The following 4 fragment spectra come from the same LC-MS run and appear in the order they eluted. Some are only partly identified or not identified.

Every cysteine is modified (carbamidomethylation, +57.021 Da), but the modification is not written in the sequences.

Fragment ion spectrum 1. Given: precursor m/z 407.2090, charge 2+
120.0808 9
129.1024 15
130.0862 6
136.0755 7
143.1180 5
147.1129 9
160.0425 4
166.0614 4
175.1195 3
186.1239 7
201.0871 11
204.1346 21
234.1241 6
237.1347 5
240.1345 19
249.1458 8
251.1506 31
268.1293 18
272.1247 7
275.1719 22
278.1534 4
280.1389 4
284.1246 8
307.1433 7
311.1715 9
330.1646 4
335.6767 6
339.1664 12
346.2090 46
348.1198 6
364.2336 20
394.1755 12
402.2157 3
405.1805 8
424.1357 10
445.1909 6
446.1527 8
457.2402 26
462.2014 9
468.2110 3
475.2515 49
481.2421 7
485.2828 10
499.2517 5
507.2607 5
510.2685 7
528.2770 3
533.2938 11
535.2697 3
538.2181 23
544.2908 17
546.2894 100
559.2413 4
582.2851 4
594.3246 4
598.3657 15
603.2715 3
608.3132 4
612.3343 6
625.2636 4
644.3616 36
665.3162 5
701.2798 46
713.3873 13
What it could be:
#1 [-17.0265]-QGVAEAAGK (confidence 99%)
Species: Homo sapiens
Order not fixed by the main ion series: Q1-V3
Interpreted peaks:
- 147.11: y(1)
- 204.13: y(2)
- 275.17: y(3)
- 346.21: y(4)
- 475.25: y(5)
- 546.29: y(6)
- 268.13: b(3)
- 339.17: b(4)
- 468.21: b(5)
- 129.10: y(1)-18
- 130.09: y(1)-17
- 186.12: y(2)-18
- 457.24: y(5)-18
- 528.28: y(6)-18
- 240.13: a(3)
- 311.17: a(4)
- 201.09: int. AE
- 272.12: int. AEA

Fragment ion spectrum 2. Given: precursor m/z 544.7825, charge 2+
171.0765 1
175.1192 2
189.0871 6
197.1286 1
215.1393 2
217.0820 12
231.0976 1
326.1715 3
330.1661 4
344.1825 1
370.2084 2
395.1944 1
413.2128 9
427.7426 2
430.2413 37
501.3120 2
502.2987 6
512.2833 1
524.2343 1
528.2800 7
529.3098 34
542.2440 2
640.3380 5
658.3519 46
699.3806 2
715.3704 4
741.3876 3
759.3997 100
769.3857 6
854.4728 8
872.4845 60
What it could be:
#1 SELTEVPASR (confidence 99%)
Species: Homo sapiens
Order not fixed by the main ion series: S1-E2, P7-S9
Interpreted peaks:
- 175.12: y(1)
- 430.24: y(4)
- 529.31: y(5)
- 658.35: y(6)
- 759.40: y(7)
- 872.48: y(8)
- 217.08: b(2)
- 330.17: b(3)
- 413.21: y(4)-17
- 512.28: y(5)-17
- 640.34: y(6)-18
- 741.39: y(7)-18
- 854.47: y(8)-18
- 427.74: y(8)-18^2
- 542.24: b(5)-18
- 189.09: a(2)
- 197.13: int. VP
- 215.14: int. LT
- 231.10: int. TE
- 326.17: int. EVP
- 344.18: int. ELT

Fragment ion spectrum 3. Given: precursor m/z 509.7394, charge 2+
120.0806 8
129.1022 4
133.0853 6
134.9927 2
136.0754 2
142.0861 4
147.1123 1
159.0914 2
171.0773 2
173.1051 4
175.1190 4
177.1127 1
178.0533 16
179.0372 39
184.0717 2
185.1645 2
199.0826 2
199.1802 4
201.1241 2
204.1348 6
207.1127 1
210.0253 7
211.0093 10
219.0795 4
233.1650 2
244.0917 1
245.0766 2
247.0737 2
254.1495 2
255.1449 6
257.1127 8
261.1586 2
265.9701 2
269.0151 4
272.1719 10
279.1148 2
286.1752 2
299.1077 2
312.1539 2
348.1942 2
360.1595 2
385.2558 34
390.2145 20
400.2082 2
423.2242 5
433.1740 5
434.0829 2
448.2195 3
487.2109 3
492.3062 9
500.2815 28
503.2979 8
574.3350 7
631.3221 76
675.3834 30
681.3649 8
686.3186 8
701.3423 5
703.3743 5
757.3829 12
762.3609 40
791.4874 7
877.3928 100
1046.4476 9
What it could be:
#1 [+42.0106]-VDMMDLPR (confidence 99%)
Species: Homo sapiens
Order not fixed by the main ion series: none
Interpreted peaks:
- 175.12: y(1)
- 272.17: y(2)
- 385.26: y(3)
- 500.28: y(4)
- 631.32: y(5)
- 762.36: y(6)
- 877.39: y(7)
- 142.09: b(1)
- 257.11: b(2)
- 255.14: y(2)-17
- 360.16: a(3)
- 219.08: int. DM-28
- 247.07: int. DM

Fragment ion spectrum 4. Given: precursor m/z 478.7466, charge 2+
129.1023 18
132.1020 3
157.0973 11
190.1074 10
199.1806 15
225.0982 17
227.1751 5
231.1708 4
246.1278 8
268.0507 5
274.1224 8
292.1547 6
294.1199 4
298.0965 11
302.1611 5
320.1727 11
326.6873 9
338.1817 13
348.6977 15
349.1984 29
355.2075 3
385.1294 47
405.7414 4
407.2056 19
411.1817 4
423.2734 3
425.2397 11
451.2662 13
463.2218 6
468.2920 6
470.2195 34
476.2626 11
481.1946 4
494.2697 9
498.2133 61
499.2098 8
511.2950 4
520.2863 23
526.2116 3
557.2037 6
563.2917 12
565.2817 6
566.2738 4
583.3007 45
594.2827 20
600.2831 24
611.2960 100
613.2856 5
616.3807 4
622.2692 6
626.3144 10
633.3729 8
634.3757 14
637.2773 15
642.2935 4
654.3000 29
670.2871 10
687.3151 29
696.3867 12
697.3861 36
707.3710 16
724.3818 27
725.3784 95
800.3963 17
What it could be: no reliable match

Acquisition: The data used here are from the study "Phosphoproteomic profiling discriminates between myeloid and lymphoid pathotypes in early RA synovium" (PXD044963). Derived from Homo sapiens. Sample conditions: material: synovial tissue biopsy; clinical group: rheumatoid arthritis, myeloid pathotype; treatment: none (treatment-naive); extract: total proteome. The protease here was trypsin. These spectra were measured on Q Exactive.